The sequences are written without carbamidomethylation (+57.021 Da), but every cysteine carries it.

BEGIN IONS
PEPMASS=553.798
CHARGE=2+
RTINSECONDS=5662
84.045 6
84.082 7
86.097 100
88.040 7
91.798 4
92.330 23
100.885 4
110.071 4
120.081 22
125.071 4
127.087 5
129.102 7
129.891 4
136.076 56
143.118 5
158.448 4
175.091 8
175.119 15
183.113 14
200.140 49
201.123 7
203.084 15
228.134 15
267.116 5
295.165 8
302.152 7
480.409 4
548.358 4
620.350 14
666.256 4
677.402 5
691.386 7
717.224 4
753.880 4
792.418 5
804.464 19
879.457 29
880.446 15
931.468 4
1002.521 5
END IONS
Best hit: NLSDEIFLR, 0.99
Calculated monoisotopic mass: 1105.5768 Da
Matched intensity: 53%
Backbone bonds with an ion: 5 of 8
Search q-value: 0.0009
Protein match: Transmembrane glycoprotein NMB (Gpnmb, Q99P91)
Location: 249-257
Order not fixed by the main ion series: N1-L2, I6-L8
Annotation: y1 (175.12), y4 (548.36), y5 (677.40), y6 (792.42), y7 (879.46), b2 (228.13), a2 (200.14), internal-LS-H2O (183.11), internal-LS (201.12), imm E-H2O (84.05), imm L/I (86.10), imm D (88.04), imm F (120.08)

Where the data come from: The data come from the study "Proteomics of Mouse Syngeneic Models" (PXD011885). The sample was taken from Mus musculus. Experimental condition: strain: LLCsr; tumor type: lung cancer; extract: membrane-enriched fraction. Proteins were digested with trypsin. Mass spectrometer Q Exactive, fragmentation HCD.